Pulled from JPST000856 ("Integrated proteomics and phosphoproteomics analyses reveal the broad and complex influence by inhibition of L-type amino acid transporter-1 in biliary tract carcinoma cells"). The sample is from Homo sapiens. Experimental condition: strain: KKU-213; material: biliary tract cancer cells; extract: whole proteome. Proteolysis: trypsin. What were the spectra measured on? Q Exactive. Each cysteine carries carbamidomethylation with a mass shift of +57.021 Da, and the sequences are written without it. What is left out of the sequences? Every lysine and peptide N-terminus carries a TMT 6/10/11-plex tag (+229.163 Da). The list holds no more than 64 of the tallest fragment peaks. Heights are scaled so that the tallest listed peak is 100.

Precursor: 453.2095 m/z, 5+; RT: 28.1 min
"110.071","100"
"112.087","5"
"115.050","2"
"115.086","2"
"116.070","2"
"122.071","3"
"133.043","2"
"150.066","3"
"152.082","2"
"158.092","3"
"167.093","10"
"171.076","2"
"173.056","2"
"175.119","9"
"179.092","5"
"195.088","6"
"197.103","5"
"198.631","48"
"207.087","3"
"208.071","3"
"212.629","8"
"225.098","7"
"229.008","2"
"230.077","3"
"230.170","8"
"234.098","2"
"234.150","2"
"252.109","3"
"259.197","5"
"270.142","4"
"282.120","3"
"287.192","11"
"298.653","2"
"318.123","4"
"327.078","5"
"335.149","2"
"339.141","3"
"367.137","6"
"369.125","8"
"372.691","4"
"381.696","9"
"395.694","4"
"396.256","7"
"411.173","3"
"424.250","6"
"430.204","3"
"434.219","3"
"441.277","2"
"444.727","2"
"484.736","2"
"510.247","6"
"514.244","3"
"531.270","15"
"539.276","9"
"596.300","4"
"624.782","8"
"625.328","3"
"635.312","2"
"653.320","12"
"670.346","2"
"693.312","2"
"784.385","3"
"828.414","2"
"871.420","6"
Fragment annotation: {"immonium H": 110.07, "y4": 531.27, "b5": 653.32, "b1": 287.19, "int GH-CO": 167.09, "y1": 175.12, "b3": 539.28, "b2²⁺": 212.63, "y11²⁺": 624.78, "cleaved tag": 230.17, "a2": 396.26, "int HS": 225.10, "y7-NH3": 871.42, "int GH": 195.09, "y8²⁺": 510.25, "b2": 424.25, "int HDGG": 367.14, "immonium R-NH3": 112.09, "a1": 259.20, "int HS-CO": 197.10, "y2-NH3": 318.12, "b3²⁺": 270.14, "b4": 596.30, "b6²⁺": 395.69, "int GGH": 252.11, "a5": 625.33, "y4-NH3": 514.24, "y6-NH3": 784.39, "int DGG": 230.08, "b7-H2O²⁺": 430.20, "int HS-H2O": 207.09, "y1-NH3": 158.09, "y3": 434.22, "int GGHS": 339.14, "int GHS": 282.12, "b4²⁺": 298.65, "y2": 335.15, "immonium C(cam)": 133.04, "y12²⁺": 693.31, "y7²⁺": 444.73, "int DG": 173.06, "y5-NH3": 670.35, "b5-H2O": 635.31, "int GG": 115.05}
Putative peptide: GHDGGHSHGGDMSNRPVCR - 0.99
Modifications: only the fixed ones | Theoretical neutral mass: 2261.0130 Da | Error: -0.8 ppm | Bond coverage: 14 of 18 | Source protein: Serine/threonine-protein phosphatase 1 regulatory subunit 10 (PPP1R10, Q96QC0) | Protein positions: 895-913 | Species: Homo sapiens | Residues the ladder does not order: G9-D11, S13-R15